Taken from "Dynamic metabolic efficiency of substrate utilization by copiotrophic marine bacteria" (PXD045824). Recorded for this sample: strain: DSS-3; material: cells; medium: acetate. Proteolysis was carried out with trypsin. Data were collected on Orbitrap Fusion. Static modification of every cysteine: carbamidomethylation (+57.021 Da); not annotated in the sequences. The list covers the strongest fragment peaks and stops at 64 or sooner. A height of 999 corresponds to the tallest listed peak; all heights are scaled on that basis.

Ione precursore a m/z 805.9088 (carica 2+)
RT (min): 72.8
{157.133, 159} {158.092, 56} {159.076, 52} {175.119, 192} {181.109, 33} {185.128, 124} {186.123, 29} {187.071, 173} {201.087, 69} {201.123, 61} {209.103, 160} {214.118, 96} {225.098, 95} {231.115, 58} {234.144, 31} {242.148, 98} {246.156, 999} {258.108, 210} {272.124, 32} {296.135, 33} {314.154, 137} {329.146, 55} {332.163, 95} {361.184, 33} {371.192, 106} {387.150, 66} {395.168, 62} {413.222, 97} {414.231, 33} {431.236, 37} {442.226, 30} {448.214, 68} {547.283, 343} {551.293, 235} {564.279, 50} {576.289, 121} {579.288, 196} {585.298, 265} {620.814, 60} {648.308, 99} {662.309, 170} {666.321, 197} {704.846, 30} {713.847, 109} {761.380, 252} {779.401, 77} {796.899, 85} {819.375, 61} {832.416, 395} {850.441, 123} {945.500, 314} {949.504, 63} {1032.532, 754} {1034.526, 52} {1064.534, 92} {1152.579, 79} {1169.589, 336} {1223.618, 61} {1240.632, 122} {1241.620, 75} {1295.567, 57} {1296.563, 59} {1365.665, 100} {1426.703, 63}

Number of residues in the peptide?
16 residues long.

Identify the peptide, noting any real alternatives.
ALGEAHSLAVDVSDAR
Probability correct: 99%
Alternative assignments: nothing close

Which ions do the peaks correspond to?
175.119 y(1) | 246.156 y(2) | 361.184 y(3) | 448.214 y(4) | 547.283 y(5) | 662.309 y(6) | 761.380 y(7) | 832.416 y(8) | 945.500 y(9) | 1032.532 y(10) | 1169.589 y(11) | 585.298 y(11)(2+) | 1240.632 y(12) | 620.814 y(12)(2+) | 1426.703 y(14) | 713.847 y(14)(2+) | 185.128 b(2) | 242.148 b(3) | 371.192 b(4) | 442.226 b(5) | 579.288 b(6) | 666.321 b(7) | 779.401 b(8) | 850.441 b(9) | 949.504 b(10) | 1064.534 b(11) | 1365.665 b(14) | 158.092 y(1)-17 | 576.289 y(11)-18(2+) | 704.846 y(14)-18(2+) | 648.308 b(7)-18 | 157.133 a(2) | 551.293 a(6) | 796.899 precursor-18(2+) | 159.076 internal-GE-28 | 181.109 internal-AH-28 | 187.071 internal-GE | 201.087 internal-EA | 201.123 internal-SL | 209.103 internal-AH | 225.098 internal-HS | 258.108 internal-GEA | 296.135 internal-AHS | 395.168 internal-GEAH

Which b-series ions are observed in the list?
b2, b3, b4, b5, b6, b7, b8, b9, b10, b11 and b14.